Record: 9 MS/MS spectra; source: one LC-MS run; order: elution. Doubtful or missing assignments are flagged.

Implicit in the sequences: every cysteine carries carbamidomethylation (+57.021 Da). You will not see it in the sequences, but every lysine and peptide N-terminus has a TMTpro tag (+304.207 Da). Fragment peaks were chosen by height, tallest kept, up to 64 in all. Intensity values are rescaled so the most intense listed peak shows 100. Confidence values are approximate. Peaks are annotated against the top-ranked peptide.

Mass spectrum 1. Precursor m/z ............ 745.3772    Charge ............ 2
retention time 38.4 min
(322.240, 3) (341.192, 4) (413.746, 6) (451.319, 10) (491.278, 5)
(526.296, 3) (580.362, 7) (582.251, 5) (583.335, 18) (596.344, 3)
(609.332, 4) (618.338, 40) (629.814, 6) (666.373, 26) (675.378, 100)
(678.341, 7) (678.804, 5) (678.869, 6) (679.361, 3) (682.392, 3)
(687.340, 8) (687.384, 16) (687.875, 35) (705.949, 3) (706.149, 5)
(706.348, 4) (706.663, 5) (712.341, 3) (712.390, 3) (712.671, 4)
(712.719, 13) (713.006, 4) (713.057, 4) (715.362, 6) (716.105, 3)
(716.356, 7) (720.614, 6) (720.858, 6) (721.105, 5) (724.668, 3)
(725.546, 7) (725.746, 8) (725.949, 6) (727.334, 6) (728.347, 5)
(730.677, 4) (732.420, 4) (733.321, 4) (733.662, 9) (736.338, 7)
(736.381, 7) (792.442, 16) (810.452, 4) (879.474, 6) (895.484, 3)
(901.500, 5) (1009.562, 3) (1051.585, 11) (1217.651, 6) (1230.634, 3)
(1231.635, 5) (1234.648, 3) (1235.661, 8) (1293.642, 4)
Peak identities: 491.278 b2, 732.420 b4, 895.484 b5, 1051.585 b6, 526.296 b6²⁺, 341.192 y3-H3PO4, 901.500 y7-H3PO4, 1217.651 b8-H3PO4, 609.332 b8-H3PO4²⁺
Peptide: GELQYRPS(+79.97)R
Reliability: 0.90
Bond coverage: 4 of 8

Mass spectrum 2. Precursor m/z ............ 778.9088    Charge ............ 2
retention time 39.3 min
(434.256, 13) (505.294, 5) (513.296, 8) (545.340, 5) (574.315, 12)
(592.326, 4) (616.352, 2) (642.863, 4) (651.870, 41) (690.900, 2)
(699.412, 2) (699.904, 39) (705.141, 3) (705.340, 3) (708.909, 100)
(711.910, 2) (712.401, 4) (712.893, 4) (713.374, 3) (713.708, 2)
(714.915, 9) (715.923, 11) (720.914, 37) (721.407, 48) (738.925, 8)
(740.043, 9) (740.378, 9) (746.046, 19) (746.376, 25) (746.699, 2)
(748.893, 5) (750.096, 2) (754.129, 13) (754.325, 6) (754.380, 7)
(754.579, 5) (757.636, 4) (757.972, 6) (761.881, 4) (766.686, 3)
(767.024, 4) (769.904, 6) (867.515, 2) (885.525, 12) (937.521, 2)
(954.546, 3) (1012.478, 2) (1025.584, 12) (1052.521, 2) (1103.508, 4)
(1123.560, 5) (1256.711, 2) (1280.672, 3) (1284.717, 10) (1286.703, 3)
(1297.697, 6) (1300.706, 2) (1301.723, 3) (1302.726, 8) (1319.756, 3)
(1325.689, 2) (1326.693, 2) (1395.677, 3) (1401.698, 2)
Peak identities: 545.340 y5, 885.525 y8, 1052.521 y9, 1123.560 y10, 434.256 b1, 505.294 b2, 1012.478 b6, 867.515 y8-H2O, 954.546 y9-H3PO4, 1025.584 y10-H3PO4, 513.296 y10-H3PO4²⁺, 574.315 b3-H3PO4, 1284.717 b10-H3PO4, 642.863 b10-H3PO4²⁺, 769.904 prec-H2O²⁺
Peptide: EAS(+79.97)PSRLSVAR
Reliability: 0.70
Other candidates: EASPS(+79.97)RLSVAR (0.25)

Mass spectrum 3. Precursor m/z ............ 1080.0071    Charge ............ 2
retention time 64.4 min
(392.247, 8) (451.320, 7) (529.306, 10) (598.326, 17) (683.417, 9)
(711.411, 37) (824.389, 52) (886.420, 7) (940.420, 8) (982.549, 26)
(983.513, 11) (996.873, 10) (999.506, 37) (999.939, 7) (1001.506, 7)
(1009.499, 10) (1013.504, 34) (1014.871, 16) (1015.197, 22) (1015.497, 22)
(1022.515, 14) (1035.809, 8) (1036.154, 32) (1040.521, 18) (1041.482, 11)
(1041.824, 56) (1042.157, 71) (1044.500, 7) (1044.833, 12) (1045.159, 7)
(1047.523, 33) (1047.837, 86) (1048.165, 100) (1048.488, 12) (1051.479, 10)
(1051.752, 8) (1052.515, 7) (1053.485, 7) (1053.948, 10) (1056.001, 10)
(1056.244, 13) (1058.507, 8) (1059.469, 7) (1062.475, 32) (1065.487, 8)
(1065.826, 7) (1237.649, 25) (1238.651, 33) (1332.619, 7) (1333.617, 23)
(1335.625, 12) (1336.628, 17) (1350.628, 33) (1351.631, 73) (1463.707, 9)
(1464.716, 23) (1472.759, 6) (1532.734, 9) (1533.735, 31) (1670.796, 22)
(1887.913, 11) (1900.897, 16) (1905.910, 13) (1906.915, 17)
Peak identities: 824.389 y7, 1350.628 y12, 1463.707 y13, 392.247 b1, 529.306 b2, 1335.625 b9, 1332.619 y12-H2O, 1532.734 y14-H3PO4, 598.326 b3-H3PO4, 711.411 b4-H3PO4, 1237.649 b9-H3PO4, 1238.651 b9-H3PO4 isotope, 1336.628 b9 isotope
Peptide: SHS(+79.97)LPNSLDYAQASER
Reliability: 0.90
Bond coverage: 5 of 15

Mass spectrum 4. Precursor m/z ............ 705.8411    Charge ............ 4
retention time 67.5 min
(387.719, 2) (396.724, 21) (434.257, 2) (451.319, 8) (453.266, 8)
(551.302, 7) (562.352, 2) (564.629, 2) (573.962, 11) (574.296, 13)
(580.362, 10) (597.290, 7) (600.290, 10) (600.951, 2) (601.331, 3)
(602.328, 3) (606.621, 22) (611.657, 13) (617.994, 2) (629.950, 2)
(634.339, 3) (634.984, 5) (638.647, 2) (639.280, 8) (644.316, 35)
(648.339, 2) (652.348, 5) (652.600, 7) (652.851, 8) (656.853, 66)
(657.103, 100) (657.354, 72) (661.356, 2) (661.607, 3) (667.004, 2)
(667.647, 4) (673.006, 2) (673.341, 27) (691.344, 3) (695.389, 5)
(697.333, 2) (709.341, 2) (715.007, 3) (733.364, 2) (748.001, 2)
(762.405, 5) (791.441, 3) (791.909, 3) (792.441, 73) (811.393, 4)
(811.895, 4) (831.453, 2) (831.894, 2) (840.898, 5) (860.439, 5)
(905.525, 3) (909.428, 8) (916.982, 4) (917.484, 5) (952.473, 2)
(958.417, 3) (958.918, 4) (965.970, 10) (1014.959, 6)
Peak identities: 451.319 y1, 580.362 y2, 695.389 y3, 792.441 y4, 396.724 y4²⁺, 905.525 y5, 453.266 y5²⁺, 811.393 y11²⁺, 434.257 b1, 600.290 b7²⁺, 958.417 b13²⁺, 639.280 b13³⁺, 1014.959 b14²⁺, 562.352 y2-H2O, 387.719 y4-H2O²⁺, 762.405 y11-H3PO4²⁺, 831.453 b5-H3PO4, 551.302 b7-H3PO4²⁺, 840.898 b12-H3PO4²⁺, 909.428 b13-H3PO4²⁺, 965.970 b14-H3PO4²⁺, 811.895 y11²⁺ isotope, 958.918 b13²⁺ isotope
Peptide: EIS(+79.97)QSRNPSVS(+79.97)EHLPDEK
Reliability: 0.35
Other candidates: EIS(+79.97)QSRNPS(+79.97)VSEHLPDEK (0.30); EISQS(+79.97)RNPSVS(+79.97)EHLPDEK (0.20); EISQS(+79.97)RNPS(+79.97)VSEHLPDEK (0.15)

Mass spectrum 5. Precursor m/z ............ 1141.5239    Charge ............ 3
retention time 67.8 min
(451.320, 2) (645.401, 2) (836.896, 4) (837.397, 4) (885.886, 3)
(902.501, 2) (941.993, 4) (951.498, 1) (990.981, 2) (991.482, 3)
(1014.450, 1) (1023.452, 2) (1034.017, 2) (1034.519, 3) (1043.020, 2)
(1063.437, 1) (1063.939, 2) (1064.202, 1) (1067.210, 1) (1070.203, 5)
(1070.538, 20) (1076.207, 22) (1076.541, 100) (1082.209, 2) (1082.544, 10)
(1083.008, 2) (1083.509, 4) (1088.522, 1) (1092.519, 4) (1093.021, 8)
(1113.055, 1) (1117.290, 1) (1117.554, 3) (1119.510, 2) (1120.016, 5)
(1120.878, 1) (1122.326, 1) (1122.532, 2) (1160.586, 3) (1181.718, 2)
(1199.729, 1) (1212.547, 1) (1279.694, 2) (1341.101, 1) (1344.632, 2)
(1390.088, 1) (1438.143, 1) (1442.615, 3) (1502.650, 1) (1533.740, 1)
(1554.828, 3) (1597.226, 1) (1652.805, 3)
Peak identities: 451.320 y1, 645.401 y3, 902.501 y6, 1160.586 y8, 1442.615 y10, 885.886 y13²⁺, 1279.694 b5, 1652.805 b8, 990.981 b11²⁺, 1344.632 y10-H3PO4, 836.896 y13-H3PO4²⁺, 1023.452 y16-H3PO4²⁺, 1063.437 y16-H2O²⁺, 1181.718 b5-H3PO4, 1554.828 b8-H3PO4, 941.993 b11-H3PO4²⁺, 1083.008 b13-H3PO4²⁺, 837.397 y13-H3PO4²⁺ isotope, 991.482 b11²⁺ isotope, 1063.939 y16-H2O²⁺ isotope, 1083.509 b13-H3PO4²⁺ isotope
Peptide: LKFS(+79.97)DEEDGRDS(+79.97)DEEGAEGHK
Reliability: 0.90
Bond coverage: 7 of 20

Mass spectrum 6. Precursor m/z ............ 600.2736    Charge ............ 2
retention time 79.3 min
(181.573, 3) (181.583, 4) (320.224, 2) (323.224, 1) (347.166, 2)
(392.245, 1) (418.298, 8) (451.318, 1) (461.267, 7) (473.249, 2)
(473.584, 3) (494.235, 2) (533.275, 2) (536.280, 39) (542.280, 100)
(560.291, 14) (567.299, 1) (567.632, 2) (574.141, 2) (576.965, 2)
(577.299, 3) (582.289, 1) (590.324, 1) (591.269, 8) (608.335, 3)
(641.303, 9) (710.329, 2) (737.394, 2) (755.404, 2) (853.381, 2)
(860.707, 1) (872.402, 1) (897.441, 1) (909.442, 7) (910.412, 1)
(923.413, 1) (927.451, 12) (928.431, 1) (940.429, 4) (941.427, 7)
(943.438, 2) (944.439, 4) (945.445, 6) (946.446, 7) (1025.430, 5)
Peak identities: 347.166 y3, 494.235 y4, 641.303 y5, 392.245 b1, 853.381 b4, 1025.430 b6, 710.329 y6-H3PO4, 461.267 b2-H3PO4, 608.335 b3-H3PO4, 755.404 b4-H3PO4, 927.451 b6-H3PO4, 591.269 prec-H2O²⁺
Peptide: SS(+79.97)FFGDR
Reliability: 0.98
Bond coverage: 5 of 6

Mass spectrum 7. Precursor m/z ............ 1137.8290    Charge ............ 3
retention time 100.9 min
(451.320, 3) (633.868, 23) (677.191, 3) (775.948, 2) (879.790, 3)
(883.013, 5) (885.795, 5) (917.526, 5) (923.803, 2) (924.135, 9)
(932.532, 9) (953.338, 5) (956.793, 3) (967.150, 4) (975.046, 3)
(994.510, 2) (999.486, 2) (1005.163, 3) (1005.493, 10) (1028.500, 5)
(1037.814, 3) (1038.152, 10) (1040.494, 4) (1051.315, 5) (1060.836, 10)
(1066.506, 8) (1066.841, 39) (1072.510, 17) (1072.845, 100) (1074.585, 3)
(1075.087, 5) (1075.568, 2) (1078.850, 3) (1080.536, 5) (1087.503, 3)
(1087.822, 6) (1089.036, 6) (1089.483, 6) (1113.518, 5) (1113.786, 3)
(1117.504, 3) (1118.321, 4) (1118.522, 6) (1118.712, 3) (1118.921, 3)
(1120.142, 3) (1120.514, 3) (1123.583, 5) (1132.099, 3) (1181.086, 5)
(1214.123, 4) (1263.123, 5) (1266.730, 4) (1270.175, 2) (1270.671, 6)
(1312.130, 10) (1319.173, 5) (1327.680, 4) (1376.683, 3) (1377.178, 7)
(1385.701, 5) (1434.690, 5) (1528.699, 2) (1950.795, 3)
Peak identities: 1051.315 y8, 1266.730 b6, 633.868 b6²⁺, 775.948 b9²⁺, 883.013 b11²⁺, 1123.583 b15²⁺, 1181.086 b16²⁺, 1319.173 b18²⁺, 1376.683 b19²⁺, 677.191 y6-H3PO4, 953.338 y8-H3PO4, 917.526 b12-H3PO4²⁺, 1074.585 b15-H3PO4²⁺, 1132.099 b16-H3PO4²⁺, 1270.175 b18-H3PO4²⁺, 1327.680 b19-H3PO4²⁺, 1075.087 b15-H3PO4²⁺ isotope, 1270.671 b18-H3PO4²⁺ isotope, 1377.178 b19²⁺ isotope
Peptide: KQQGTDGARTLS(+79.97)NAEDYLDDEDS(+79.97)D
Reliability: 0.85
Other candidates: other (0.15)
Bond coverage: 7 of 23

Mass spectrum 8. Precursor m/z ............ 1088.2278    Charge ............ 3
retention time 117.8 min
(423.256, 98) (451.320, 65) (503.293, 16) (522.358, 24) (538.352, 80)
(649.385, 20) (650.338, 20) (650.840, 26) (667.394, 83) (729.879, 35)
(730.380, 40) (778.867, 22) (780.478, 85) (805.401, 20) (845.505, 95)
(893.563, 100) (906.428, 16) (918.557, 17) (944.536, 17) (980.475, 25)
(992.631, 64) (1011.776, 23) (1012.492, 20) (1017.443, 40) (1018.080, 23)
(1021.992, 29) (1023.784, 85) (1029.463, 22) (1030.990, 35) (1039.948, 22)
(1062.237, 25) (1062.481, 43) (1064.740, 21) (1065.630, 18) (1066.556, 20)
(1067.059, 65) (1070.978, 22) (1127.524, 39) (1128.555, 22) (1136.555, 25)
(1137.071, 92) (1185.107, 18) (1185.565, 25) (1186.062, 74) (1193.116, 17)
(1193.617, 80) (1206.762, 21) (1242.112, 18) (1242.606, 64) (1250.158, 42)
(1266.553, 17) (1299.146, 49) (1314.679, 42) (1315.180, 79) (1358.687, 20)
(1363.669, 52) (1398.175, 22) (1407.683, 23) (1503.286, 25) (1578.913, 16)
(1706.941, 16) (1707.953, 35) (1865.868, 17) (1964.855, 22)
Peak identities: 451.320 y1, 538.352 y2, 667.394 y3, 780.478 y4, 893.563 y5, 992.631 y6, 1206.762 y8, 1706.941 y12, 805.401 b4, 778.867 b10²⁺, 1185.565 b17²⁺, 1242.112 b18²⁺, 649.385 y3-H2O, 729.879 b10-H3PO4²⁺, 1070.978 b15-NH3²⁺, 1193.116 b18-H3PO4²⁺, 1398.175 b21-NH3²⁺, 730.380 b10-H3PO4²⁺ isotope
Peptide: ENQES(+79.97)LRSLDENQETIVLLESK
Reliability: 0.70
Other candidates: ENQESLRS(+79.97)LDENQETIVLLESK (0.20)

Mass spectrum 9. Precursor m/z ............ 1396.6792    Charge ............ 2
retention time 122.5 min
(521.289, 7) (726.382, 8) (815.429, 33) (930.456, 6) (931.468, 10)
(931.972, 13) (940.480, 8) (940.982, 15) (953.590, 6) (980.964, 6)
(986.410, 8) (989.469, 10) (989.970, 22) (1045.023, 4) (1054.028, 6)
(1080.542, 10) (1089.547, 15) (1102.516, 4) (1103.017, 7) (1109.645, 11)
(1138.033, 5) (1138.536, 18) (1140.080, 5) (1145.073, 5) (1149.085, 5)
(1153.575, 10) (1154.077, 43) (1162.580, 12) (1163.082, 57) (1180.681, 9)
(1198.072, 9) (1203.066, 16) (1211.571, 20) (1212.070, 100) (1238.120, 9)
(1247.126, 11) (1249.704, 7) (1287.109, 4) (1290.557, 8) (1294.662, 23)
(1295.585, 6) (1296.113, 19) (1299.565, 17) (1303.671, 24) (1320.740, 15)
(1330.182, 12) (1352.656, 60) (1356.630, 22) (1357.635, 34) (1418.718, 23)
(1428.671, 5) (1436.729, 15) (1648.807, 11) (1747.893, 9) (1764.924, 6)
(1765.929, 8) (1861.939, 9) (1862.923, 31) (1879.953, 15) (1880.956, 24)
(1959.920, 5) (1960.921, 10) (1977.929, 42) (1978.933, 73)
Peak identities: 815.429 y8, 930.456 y9, 1356.630 y13, 521.289 b2, 953.590 b3, 1436.729 b8, 1648.807 b10, 1977.929 b13, 989.469 b13²⁺, 1102.516 b15²⁺, 1138.033 b16²⁺, 1211.571 b17²⁺, 1145.073 y20-H3PO4²⁺, 1109.645 b5-H3PO4, 1180.681 b6-H3PO4, 1418.718 b8-H2O, 1764.924 b12-H3PO4, 1879.953 b13-H3PO4, 1959.920 b13-H2O, 940.480 b13-H3PO4²⁺, 980.964 b13-NH3²⁺, 1162.580 b17-H3PO4²⁺, 1203.066 b17-NH3²⁺, 1287.109 b19-NH3²⁺, 940.982 b13-H3PO4²⁺ isotope, 989.970 b13²⁺ isotope, 1103.017 b15²⁺ isotope, 1357.635 y13 isotope, 1765.929 b12-H3PO4 isotope, 1880.956 b13-H3PO4 isotope, 1960.921 b13-H2O isotope, 1978.933 b13 isotope
Peptide: TDKS(+79.97)SASAPDVDDPEAFPALA
Reliability: 0.45
Other candidates: TDKSS(+79.97)ASAPDVDDPEAFPALA (0.40); TDKSSAS(+79.97)APDVDDPEAFPALA (0.15)

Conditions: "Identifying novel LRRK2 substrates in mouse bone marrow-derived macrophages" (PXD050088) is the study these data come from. Sample from Mus musculus. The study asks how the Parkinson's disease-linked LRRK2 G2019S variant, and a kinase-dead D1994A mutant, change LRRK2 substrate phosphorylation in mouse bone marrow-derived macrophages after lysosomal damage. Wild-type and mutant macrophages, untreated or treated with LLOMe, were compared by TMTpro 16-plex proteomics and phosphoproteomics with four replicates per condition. Sample conditions: material: bone marrow-derived macrophages. Digest: trypsin. Instrument: Orbitrap Eclipse; fragmentation: CID.